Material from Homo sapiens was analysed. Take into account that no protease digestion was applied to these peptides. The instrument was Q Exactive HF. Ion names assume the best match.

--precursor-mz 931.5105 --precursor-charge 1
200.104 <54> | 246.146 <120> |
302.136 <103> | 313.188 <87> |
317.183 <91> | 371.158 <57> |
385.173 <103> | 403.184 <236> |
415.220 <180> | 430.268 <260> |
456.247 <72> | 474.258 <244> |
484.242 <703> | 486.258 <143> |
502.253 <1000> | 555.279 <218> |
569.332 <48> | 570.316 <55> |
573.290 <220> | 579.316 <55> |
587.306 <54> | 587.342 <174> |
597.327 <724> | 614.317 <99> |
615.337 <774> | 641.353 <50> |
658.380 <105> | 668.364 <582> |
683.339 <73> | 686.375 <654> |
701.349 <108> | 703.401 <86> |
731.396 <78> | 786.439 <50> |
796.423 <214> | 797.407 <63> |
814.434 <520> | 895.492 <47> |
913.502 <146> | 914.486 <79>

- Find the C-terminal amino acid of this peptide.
  Valine, i.e. V.

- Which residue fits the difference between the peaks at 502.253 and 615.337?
  With a residue mass of 113.084, leucine or isoleucine (L/I) matches the gap of 113.084.

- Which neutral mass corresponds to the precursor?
  That works out to 930.503 Da: (m/z − 1.00728) × 1.

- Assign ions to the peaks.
  y2 +QV (246.146), y3 +A (317.183), y4 +I (430.268), y7 +SDV (731.396), b4 (403.184), b5 +V (502.253), b6 +I (615.337), b7 +A (686.375), b8 +Q (814.434), b4-H2O (385.173), b5-H2O (484.242), b6-H2O (597.327), b7-H2O (668.364), b8-H2O (796.423), b8-NH3 (797.407), a5 (474.258), a6 (587.342), a7 (658.380), a8 (786.439), precursor-H2O (913.502), precursor-NH3 (914.486), internal-AQ (200.104), internal-SDV (302.136), internal-IAQ (313.188), internal-ISDV (415.220)

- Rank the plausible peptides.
  SISDVIAQV - confident

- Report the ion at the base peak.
  m/z 502.253: b5, the first 5 residues (SISDV), charge 1+.